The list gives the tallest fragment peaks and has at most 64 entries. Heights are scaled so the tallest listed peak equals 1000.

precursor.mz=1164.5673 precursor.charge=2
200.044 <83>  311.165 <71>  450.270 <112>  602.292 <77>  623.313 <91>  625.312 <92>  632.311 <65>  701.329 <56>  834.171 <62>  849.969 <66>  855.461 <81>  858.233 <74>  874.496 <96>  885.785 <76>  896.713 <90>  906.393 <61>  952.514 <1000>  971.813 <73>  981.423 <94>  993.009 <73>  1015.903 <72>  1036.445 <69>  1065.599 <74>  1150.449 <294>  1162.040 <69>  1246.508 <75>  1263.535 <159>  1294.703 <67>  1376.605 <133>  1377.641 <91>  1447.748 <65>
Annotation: y4 = 450.270 | y7 +EYL = 855.461 | y8 +P = 952.514 | y9 +I = 1065.599 | b5 = 632.311 | b7 +NC(+57.02) = 906.393 | b9 +ED = 1150.449 | b10 +I = 1263.535 | b11 +I = 1376.605 | b10-NH3 = 1246.508
Sequence: (+26.02)-VFIMDNC(+57.02)EDIIPEYLGFVK
Certainty: 35%
Neutral mass: 2327.120 Da

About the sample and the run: The sample analysed here came from Arabidopsis thaliana. Sample conditions: extract: IgG bead affinity purification, in-gel tryptic digest. The enzyme used for digestion was trypsin. Instrument: maXis.